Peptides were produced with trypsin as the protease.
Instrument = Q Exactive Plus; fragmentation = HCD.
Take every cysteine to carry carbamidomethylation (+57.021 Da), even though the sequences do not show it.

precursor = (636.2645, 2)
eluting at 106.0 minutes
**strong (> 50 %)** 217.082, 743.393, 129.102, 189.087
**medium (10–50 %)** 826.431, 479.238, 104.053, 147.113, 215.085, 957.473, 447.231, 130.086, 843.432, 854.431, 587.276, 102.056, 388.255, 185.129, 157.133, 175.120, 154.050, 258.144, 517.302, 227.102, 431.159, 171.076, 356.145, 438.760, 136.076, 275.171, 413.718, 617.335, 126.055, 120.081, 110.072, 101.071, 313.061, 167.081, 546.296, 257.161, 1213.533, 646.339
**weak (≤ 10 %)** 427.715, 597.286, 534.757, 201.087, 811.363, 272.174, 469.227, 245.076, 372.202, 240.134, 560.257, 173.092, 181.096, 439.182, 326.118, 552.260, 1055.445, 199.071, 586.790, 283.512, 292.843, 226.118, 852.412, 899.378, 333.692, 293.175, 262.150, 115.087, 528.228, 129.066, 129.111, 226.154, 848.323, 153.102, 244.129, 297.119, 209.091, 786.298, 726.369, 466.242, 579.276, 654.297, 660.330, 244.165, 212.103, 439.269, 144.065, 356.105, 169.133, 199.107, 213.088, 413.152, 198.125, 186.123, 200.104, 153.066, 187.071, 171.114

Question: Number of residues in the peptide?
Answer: It has 10 residues.

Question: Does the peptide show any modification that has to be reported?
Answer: Yes: phosphorylation on T4.

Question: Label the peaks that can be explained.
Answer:
y1+ +K 147.113
y2+ +Q 275.171
y3+ +L 388.255
y4+ +E 517.302
y5+ +E 646.339
y6+ +P 743.393
y6++ 372.202
y8+ +MT(ph) 1055.445
y8++ 528.228
b2+ +SE 217.082
y1-H2O+ 129.102
y1-NH3+ 130.086
y2-H2O+ 257.161
y2-NH3+ 258.144
y6-NH3+ 726.369
y7-H3PO4+ 826.431
y7-H3PO4++ 413.718
y8-H3PO4+ 957.473
y8-H3PO4++ 479.238
b2-H2O+ 199.071
b4-H3PO4+ 431.159
b7-H3PO4+ 786.298
b8-H3PO4+ 899.378
a2+ 189.087
precursor-H3PO4++ 587.276
int PE-CO 199.107
int PE-H2O 209.091
int PE 227.102
int MT(ph) 313.061
int PEE 356.145
int PEEL 469.227
int PEELQ 597.286
immonium Q 101.071
immonium E 102.056
immonium M 104.053

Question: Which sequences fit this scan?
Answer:
- SEMT(ph)PEELQK	99%

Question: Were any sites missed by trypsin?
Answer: No site was missed.

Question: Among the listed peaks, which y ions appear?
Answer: y1, y2, y3, y4, y5, y6 and y8.